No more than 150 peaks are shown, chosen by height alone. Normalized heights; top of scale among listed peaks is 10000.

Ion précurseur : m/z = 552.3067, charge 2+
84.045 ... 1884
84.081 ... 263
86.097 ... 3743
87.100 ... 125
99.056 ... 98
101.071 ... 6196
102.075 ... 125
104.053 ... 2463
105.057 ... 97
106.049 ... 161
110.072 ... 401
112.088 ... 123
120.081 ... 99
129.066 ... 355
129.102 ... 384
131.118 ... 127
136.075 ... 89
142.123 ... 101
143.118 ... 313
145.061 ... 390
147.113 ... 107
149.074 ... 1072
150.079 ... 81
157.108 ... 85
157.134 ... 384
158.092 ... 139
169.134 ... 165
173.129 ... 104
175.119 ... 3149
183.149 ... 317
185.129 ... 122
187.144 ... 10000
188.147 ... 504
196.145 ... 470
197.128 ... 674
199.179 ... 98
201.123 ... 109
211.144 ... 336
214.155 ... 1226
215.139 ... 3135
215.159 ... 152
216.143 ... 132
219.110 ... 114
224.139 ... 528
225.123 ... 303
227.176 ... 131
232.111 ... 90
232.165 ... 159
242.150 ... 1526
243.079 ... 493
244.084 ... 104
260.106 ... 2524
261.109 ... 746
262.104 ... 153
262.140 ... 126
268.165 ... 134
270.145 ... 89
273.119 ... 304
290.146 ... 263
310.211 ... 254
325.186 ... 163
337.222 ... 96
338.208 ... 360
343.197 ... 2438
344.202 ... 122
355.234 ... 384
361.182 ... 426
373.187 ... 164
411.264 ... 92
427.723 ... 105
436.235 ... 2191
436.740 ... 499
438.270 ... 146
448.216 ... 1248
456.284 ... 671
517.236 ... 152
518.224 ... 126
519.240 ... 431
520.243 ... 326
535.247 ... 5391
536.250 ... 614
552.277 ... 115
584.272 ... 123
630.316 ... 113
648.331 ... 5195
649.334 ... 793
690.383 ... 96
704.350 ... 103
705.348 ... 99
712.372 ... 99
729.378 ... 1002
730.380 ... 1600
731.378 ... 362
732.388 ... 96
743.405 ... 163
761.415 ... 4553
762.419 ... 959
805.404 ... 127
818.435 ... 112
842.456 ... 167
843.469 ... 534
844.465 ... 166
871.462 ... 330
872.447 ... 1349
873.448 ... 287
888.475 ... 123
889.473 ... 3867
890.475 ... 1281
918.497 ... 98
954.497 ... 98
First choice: TLQLLSSADR (very high)
Mass error: +0.6 ppm | Cleavages seen: 8 of 9 | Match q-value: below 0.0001 | From protein: DUF1993 domain-containing protein (MXAN_2164, Q1DAD6) | Residues: 93-102 | Taxon: Myxococcus xanthus | Neutral mass: 1102.599 Da | Stretches of unproven order: T1-L2
Fragment ions:
a2+ 187.144
imm Q 101.071
y5+ 535.247
y6+ 648.331
y7+ 761.415
y8+ 889.473
imm L/I 86.097
y1+ 175.119
b2+ 215.139
b3+ 343.197
y8-H2O++ 436.235
imm Q-NH3 84.045
LQ internal 242.150
y8-NH3+ 872.447
y8+ isotope 890.475
y4+ 448.216
LQ-CO internal 214.155
y7+ isotope 762.419
y6+ isotope 649.334
b2-H2O+ 197.128
b4+ 456.284
y5+ isotope 536.250
a2+ isotope 188.147
y8-H2O++ isotope 436.740
y3+ 361.182
LQL internal 355.234
y8-H2O+ 871.462
y2-NH3+ 273.119
y8-NH3+ isotope 873.448
y2+ 290.146
b3-H2O+ 325.186
y7-H2O+ 743.405
LQ-CO internal isotope 215.159
y5-H2O+ 517.236
b4-H2O+ 438.270
y1-NH3+ 158.092
b2+ isotope 216.143
LL internal 227.176
y5-NH3+ 518.224
imm Q isotope 102.075
imm L/I isotope 87.100
imm R-NH3 112.088
b3+ isotope 344.202
y6-H2O+ 630.316
LS internal 201.123
LS-CO internal 173.129
LL-CO internal 199.179
y1-H2O+ 157.108

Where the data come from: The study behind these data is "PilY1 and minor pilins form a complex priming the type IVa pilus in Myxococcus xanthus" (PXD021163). The sample material stems from Myxococcus xanthus DK 1622. The protein sample was treated with trypsin for digestion. Recorded on Q Exactive.